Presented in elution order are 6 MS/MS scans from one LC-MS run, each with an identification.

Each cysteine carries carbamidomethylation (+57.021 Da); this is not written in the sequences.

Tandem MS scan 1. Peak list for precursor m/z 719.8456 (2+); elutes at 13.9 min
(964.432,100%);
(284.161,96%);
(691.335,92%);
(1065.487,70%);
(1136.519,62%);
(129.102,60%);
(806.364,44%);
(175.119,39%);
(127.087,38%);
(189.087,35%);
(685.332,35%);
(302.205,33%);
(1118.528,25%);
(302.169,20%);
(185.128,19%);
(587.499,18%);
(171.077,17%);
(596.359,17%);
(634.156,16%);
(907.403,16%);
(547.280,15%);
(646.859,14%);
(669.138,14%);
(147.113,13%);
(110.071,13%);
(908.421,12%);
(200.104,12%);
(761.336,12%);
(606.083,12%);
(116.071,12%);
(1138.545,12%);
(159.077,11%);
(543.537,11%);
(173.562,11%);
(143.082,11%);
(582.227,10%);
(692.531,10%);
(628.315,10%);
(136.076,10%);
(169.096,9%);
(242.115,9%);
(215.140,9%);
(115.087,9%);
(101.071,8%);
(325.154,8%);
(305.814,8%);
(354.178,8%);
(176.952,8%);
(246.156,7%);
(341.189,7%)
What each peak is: {"175.12": "y1 +R", "547.28": "y5", "691.34": "y7 +GS", "806.36": "y8 +D", "907.40": "y9 +T", "964.43": "y10 +G", "1065.49": "y11 +T", "1136.52": "y12 +A", "189.09": "b2 +ST", "302.17": "b3 +I", "341.19": "y3-H2O", "171.08": "b2-H2O", "284.16": "b3-H2O", "159.08": "internal TG", "185.13": "internal IA", "215.14": "internal TI"}
Top candidate: STIATGTDGSSTSPR isolated at M+1
Probability: 0.99
Competing matches: none in contention
Calculated monoisotopic mass: 1436.6743 Da; Share of listed intensity explained: 56%

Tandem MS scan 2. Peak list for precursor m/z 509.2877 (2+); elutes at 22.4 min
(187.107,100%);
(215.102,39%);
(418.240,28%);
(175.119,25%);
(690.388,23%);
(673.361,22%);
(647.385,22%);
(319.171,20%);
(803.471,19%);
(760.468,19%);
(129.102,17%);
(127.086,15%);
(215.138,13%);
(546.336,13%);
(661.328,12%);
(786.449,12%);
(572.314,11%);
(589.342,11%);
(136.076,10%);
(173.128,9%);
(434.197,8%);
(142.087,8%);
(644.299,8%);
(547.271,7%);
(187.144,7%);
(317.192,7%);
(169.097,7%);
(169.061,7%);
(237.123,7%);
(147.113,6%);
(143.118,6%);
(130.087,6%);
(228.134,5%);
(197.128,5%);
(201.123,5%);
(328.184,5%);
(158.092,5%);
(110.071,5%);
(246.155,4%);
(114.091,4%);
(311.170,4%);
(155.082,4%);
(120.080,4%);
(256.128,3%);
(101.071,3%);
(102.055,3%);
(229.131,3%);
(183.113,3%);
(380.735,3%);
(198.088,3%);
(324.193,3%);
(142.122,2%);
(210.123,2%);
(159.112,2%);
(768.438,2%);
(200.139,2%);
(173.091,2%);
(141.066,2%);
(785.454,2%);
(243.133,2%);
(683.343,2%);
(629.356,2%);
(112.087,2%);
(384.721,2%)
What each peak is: {"175.12": "y1 +R", "246.16": "y2 +A", "317.19": "y3 +A", "418.24": "y4 +T", "589.34": "y5 +K(carb)", "690.39": "y6 +T", "803.47": "y7 +L", "215.10": "b2 +DV", "328.18": "b3 +L", "158.09": "y1-NH3", "229.13": "y2-NH3", "572.31": "y5-NH3", "673.36": "y6-NH3", "785.45": "y7-H2O", "786.45": "y7-NH3", "187.11": "a2", "155.08": "internal TA-H2O", "173.09": "internal TA", "187.14": "internal LT-CO", "197.13": "internal LT-H2O", "215.14": "internal LT", "112.09": "immonium R-NH3"}
Top candidate: DVLTK(carb)TAAR
Probability: 0.90
Competing matches: none in contention
Calculated monoisotopic mass: 1016.5615 Da; Error: -0.6 ppm; Share of listed intensity explained: 56%

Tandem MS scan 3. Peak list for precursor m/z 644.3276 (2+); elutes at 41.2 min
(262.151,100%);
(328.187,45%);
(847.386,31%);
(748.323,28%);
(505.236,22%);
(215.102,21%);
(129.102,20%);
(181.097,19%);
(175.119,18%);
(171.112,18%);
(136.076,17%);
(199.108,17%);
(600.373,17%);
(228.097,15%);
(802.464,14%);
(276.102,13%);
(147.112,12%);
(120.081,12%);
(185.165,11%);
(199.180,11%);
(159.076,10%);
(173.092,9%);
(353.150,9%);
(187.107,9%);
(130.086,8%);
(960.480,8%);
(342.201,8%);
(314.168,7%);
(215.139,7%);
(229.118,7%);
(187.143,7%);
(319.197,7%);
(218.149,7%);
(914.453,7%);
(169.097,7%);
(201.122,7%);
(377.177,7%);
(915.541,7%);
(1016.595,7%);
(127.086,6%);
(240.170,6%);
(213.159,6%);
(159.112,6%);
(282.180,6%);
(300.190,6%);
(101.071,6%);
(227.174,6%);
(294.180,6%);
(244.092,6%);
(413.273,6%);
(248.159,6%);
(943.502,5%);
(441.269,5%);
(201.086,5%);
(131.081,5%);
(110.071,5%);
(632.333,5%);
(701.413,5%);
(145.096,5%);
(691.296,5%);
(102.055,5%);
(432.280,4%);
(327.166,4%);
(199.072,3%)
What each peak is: {"175.12": "y1 +R", "262.15": "y2 +S", "377.18": "y3 +N(deam)", "505.24": "y5 +GA", "691.30": "y7 +AD", "748.32": "y8 +G", "847.39": "y9 +V", "960.48": "y10 +I", "215.10": "b2 +VD", "328.19": "b3 +L", "441.27": "b4 +I", "187.11": "a2", "300.19": "a3", "413.27": "a4", "185.17": "internal IV-CO", "199.18": "internal LI-CO", "201.12": "internal DL-CO", "213.16": "internal IV", "227.17": "internal LI", "229.12": "internal DL", "244.09": "internal GAD", "342.20": "internal DLI"}
Top candidate: VDLIVGADGAN(deam)SR
Probability: 0.99
Competing matches: none in contention
Calculated monoisotopic mass: 1286.6466 Da; Error: -4.7 ppm; Share of listed intensity explained: 50%

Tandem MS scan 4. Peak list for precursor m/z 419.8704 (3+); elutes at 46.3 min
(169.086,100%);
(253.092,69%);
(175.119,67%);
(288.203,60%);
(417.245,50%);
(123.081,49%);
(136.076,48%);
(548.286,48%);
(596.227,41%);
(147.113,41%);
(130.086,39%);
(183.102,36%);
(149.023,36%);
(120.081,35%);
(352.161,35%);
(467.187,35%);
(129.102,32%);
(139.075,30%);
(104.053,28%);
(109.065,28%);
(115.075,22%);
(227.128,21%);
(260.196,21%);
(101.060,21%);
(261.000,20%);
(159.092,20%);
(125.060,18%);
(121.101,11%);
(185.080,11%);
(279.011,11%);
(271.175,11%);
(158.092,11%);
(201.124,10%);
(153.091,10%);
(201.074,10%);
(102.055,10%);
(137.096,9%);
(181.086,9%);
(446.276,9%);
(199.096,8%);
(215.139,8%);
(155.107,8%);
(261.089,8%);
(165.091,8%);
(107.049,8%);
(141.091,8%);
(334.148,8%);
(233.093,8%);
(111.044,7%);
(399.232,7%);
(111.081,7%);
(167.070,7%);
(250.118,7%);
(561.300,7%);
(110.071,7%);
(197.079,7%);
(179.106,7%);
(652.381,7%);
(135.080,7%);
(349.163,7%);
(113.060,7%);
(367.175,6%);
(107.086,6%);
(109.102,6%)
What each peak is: {"175.12": "y1 +R", "288.20": "y2 +I", "417.25": "y3 +E", "548.29": "y4 +M", "253.09": "b2 +DH", "352.16": "b3 +V", "467.19": "b4 +D", "596.23": "b5 +E", "158.09": "y1-NH3", "271.18": "y2-NH3", "399.23": "y3-H2O", "334.15": "b3-H2O", "102.06": "immonium E", "104.05": "immonium M", "110.07": "immonium H"}
Top candidate: DHVDELMEIR isolated at M+1
Probability: 0.99
Competing matches: none in contention
Calculated monoisotopic mass: 1255.5867 Da; Share of listed intensity explained: 36%

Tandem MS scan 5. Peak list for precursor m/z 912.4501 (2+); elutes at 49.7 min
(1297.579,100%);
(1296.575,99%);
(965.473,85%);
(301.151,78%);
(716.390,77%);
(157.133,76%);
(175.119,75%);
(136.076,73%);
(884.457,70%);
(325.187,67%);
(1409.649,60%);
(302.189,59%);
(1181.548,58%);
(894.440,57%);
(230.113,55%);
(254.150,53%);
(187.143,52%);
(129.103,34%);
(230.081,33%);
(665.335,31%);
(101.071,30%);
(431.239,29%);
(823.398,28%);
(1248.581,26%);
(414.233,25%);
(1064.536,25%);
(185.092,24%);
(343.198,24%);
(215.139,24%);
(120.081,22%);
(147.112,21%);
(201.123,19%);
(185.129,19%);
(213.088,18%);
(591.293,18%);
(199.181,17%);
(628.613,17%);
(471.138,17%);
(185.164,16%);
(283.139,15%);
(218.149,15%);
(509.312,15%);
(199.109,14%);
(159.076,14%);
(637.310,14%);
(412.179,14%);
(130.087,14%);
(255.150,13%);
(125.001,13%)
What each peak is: {"175.12": "y1 +R", "431.24": "y3 +QQ", "665.34": "y5 +SF", "823.40": "y7 +SA", "894.44": "y8 +A", "965.47": "y9 +A", "1181.55": "y11 +SE", "591.29": "y11 2+", "1296.58": "y12 +D", "1409.65": "y13 +I", "185.13": "b2 +AI", "343.20": "b4 +SA", "414.23": "b5 +A", "254.15": "b3-H2O", "325.19": "b4-H2O", "509.31": "b6-H2O", "157.13": "a2", "159.08": "internal SA", "201.12": "internal IS", "230.11": "internal SAA", "301.15": "internal AASA", "101.07": "immonium Q", "120.08": "immonium F", "1297.58": "y12 13C"}
Top candidate: AISAAIDSEAASASFQQR isolated at M+1
Probability: 0.99
Competing matches: none in contention
Calculated monoisotopic mass: 1821.8857 Da; Share of listed intensity explained: 61%

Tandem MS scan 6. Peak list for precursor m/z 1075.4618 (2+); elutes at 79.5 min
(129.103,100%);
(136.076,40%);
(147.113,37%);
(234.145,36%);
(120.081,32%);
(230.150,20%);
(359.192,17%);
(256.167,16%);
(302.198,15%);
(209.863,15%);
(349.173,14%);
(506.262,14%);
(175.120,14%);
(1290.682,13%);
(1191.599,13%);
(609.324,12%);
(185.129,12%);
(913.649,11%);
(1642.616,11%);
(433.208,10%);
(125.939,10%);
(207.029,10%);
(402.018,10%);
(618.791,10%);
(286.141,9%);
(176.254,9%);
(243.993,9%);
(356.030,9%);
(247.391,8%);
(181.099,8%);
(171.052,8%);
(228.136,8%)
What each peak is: {"147.11": "y1 +K", "234.15": "y2 +S", "349.17": "y3 +D", "609.32": "y5 +LF", "230.15": "b2 +TK", "359.19": "b3 +E", "506.26": "b4 +F", "129.10": "y1-H2O", "120.08": "immonium F"}
Top candidate: TKEFPWECGECDLFDSK isolated at M+2
Probability: 0.90
Competing matches: none in contention
Calculated monoisotopic mass: 2146.8976 Da; Share of listed intensity explained: 50%

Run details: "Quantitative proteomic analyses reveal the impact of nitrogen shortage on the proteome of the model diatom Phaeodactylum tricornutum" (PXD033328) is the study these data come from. The specimen is from Phaeodactylum tricornutum. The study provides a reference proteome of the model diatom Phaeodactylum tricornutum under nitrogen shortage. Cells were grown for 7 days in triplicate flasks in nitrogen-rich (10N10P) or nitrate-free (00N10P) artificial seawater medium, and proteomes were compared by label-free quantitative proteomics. Conditions of this sample: strain: Pt1 CCMP2561; material: cells; time: 7 days. The digestion used trypsin. Data were collected with HCD fragmentation on Q Exactive HF.